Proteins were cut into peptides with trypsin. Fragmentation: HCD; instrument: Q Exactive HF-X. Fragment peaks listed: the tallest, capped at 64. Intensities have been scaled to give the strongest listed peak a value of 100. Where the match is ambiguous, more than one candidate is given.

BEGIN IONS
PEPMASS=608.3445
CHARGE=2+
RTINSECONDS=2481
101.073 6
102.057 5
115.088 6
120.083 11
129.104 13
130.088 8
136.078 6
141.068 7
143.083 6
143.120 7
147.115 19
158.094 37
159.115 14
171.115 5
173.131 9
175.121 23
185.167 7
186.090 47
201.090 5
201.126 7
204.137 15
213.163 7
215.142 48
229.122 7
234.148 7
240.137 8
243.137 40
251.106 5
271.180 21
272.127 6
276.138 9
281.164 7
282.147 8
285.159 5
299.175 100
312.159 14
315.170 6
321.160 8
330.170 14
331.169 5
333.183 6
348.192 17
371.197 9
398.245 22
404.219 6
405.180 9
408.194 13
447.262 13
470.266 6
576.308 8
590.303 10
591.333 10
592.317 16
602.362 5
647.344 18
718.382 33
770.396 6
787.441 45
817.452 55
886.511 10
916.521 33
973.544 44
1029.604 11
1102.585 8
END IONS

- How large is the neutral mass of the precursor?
  M = (m/z − 1.00728) × 2 = 1214.674 Da.

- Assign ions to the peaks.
  147.115,y1 +K
602.362,y5
787.441,y7 +GQ
886.511,y8 +V
973.544,y9 +S
1102.585,y10 +E
243.137,b2 +LE
330.170,b3 +S
129.104,y1-18
130.088,y1-17
312.159,b3-18
215.142,a2
285.159,int(VGQ)
101.073,imm(Q)
102.057,imm(E)

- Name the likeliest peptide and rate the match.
  LESVGQNDLIK (high)